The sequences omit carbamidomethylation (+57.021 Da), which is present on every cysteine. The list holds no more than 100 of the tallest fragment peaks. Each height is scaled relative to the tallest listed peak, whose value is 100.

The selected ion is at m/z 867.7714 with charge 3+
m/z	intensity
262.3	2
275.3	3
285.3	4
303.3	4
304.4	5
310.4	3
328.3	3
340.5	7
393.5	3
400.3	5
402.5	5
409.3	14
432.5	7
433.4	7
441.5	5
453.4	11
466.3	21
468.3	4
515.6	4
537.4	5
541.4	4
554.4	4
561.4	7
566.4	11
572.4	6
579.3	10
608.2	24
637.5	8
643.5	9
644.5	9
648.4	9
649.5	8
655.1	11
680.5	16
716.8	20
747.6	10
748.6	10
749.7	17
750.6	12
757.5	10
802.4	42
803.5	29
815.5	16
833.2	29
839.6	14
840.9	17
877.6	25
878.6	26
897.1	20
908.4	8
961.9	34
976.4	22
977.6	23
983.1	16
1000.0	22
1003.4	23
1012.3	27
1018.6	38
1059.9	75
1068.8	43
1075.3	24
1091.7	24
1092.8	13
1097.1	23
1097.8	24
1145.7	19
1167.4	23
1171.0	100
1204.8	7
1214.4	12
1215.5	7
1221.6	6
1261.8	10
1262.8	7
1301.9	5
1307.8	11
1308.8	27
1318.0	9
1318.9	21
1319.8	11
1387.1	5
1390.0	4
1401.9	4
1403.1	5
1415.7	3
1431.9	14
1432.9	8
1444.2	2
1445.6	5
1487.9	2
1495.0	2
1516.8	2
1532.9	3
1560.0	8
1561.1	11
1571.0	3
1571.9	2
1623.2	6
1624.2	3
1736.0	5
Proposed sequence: [Acetyl]-LIALLANGEFHSGEQLGETLGM[Oxidation]SR 80%
Measured neutral mass: 2600.292 Da
Fragment matches:
262.3,y2
409.3,y3
453.4,b4
466.3,y4
554.4,y10^2
561.4,y5-18
566.4,b5
579.3,y5
637.5,b6
655.1,b12^2
680.5,y6
833.2,y15^2
897.1,b17^2
961.9,b18^2
983.1,y18^2
1012.3,b19^2
1018.6,y19^2
1059.9,b20-18^2 or b20-17^2
1068.8,b20^2
1075.3,y20^2
1097.1,b21^2
1167.4,y22^2
1171.0,b22^2
1214.4,b23^2
1221.6,b11
1308.8,b12
1736.0,b16

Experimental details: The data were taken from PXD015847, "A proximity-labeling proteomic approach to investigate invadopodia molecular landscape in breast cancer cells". Source species: Homo sapiens. Recorded for this sample: strain: MDA-MB-231; material: cells; extract: avidin pulldown of biotinylated proteins. Protein digestion was performed with trypsin. Acquired on LTQ Orbitrap Velos. Fragment m/z values are accurate only to about 0.5.